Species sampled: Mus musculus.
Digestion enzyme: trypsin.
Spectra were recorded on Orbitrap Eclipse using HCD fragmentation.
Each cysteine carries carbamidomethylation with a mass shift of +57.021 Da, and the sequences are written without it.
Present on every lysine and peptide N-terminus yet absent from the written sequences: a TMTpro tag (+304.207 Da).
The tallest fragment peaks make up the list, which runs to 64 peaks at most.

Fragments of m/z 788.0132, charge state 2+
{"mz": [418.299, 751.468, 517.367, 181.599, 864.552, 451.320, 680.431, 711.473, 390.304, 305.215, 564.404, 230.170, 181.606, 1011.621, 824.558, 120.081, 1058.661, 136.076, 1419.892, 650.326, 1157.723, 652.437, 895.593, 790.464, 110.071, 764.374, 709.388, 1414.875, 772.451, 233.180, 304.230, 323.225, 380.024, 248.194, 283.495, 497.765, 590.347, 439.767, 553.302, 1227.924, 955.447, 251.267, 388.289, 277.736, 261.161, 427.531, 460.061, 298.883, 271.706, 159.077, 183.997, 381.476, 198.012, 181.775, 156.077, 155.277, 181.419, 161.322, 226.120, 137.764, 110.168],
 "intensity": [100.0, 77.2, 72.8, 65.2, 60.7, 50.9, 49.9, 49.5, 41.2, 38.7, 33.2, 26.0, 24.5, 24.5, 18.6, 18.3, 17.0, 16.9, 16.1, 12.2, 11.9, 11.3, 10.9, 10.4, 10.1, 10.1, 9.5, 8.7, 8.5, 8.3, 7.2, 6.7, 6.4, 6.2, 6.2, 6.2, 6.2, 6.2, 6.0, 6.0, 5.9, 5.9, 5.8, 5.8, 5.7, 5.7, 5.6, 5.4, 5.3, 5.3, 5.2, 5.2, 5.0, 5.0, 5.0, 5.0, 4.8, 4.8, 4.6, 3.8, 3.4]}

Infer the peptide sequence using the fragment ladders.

Converting the precursor at m/z 788.0132 (2+) to neutral mass gives 1574.012 Da.

From a start of water plus a proton (19.018), the y ions read from the C-terminal end:
y1 451.320: +432.302 = K(+304.21)
y2 564.404: +113.084 = L/I
y3 711.473: +147.069 = F
y4 824.558: +113.085 = L/I
y5 895.593: +71.035 = A
y6 1058.661: +163.068 = Y
y7 1157.723: +99.062 = V
The last y ion falls 417.30 short of MH+, which corresponds to L/I with the terminal +304.21

b series from the N-terminal end, starting value H+ (1.007):
b1 418.299: +417.292 = L/I with the terminal +304.21
b2 517.367: +99.068 = V
b3 680.431: +163.064 = Y
b4 751.468: +71.037 = A
b5 864.552: +113.084 = L/I
b6 1011.621: +147.069 = F
The whole peptide (MH+ - H2O) lies 545.39 above the last b ion, matching possibly K(+304.21) + L/I

With a calculated mass of 1574.009 Da, LVYAIFLK is the matched peptide. These steps cannot tell L from I.

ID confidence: 0.99
Ions assigned:
imm(F) 120.081
imm(Y) 136.076
int. IF 261.161
whole tag 305.215
a1+ 390.304
b1+ 418.299
y1+ 451.320
b2+ 517.367
y2+ 564.404
a3+ 652.437
b3+ 680.431
y3+ 711.473
b4+ 751.468
y4+ 824.558
b5+ 864.552
y5+ 895.593
b6+ 1011.621
y6+ 1058.661
y7+ 1157.723